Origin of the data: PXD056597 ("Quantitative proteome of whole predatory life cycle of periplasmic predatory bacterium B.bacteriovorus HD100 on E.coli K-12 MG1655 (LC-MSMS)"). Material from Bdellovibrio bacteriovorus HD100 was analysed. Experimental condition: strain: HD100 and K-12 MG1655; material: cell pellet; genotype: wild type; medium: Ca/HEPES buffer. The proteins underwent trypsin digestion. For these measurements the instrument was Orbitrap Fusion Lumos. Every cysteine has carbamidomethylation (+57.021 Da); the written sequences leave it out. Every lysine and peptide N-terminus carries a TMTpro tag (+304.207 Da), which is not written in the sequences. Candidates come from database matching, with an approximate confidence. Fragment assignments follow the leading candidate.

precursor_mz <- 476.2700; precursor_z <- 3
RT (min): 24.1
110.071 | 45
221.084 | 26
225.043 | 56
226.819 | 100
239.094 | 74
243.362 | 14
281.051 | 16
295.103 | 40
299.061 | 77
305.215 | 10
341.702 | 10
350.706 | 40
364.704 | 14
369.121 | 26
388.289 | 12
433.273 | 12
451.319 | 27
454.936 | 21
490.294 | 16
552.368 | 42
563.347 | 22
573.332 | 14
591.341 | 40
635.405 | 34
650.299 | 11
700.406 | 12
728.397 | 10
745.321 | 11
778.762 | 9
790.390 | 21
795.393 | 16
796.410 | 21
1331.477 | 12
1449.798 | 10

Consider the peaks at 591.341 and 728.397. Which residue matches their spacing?
It works out to 137.056, which fits histidine (H) (residue mass 137.059).

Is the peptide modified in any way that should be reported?
Yes, namely oxidation on M5.

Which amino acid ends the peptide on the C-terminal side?
The residue is lysine (K).

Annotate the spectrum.
451.319,y1
552.368,y2
433.273,b1
490.294,b2
591.341,b3
728.397,b4
364.704,b4(2+)
635.405,y3-CH4SO
573.332,b3-H2O
563.347,a3
700.406,a4
454.936,precursor-CH4SO(3+)
110.071,imm(H)
305.215,tag ion

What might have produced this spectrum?
QGTHM(+15.99)TK
Confidence in the match: 99%

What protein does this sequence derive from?
Large ribosomal subunit protein uL4 (rplD, P61061), residues 46 to 52.

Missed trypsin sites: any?
No missed cleavages.